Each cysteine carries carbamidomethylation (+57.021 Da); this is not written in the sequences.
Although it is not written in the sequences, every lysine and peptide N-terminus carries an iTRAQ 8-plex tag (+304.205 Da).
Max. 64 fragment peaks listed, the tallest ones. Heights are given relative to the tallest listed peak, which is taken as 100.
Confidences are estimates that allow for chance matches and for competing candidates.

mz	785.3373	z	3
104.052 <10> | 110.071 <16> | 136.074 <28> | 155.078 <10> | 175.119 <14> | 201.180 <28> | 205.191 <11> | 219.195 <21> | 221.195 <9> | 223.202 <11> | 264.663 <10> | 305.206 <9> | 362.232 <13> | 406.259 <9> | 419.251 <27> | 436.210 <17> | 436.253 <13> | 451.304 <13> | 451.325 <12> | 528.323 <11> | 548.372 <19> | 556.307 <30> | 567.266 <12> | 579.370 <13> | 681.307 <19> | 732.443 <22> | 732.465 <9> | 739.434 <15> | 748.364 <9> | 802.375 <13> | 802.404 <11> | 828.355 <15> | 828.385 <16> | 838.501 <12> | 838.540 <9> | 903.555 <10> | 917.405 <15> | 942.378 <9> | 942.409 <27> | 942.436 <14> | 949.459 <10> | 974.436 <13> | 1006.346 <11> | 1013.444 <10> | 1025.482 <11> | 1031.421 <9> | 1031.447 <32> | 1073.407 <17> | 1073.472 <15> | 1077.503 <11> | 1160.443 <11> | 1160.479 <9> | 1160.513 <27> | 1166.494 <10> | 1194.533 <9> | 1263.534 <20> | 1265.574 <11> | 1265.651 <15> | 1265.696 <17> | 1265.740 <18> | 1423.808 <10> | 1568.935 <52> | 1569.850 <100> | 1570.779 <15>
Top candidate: GGHMDDGGYSMNFNMSSSR [confident]
Elemental formula: C88[13C]7H144N29[15N]O34S3; Mass error: +3.1 ppm; Matched intensity: 34%; Bonds covered: 14 of 18
Fragment matches:
mz,ion
104.052,M immonium
110.071,H immonium
136.074,Y immonium
175.119,y_1
362.232,b_1
419.251,b_2
436.210,y_4
528.323,a_3
556.307,b_3
567.266,y_5
681.307,y_6
802.375,b_5
828.355,y_7
917.405,b_6
942.409,y_8
974.436,b_7
1013.444,b_8-H2O
1031.447,b_8
1160.479,y_10
1194.533,b_9
1263.534,b_10-H2O

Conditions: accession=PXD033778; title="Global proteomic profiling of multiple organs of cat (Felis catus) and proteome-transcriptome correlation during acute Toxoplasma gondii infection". The sample was sourced from Felis catus. Experimental condition: time: 7 days post-infection. Proteolysis: trypsin. MS/MS acquired on TripleTOF 5600.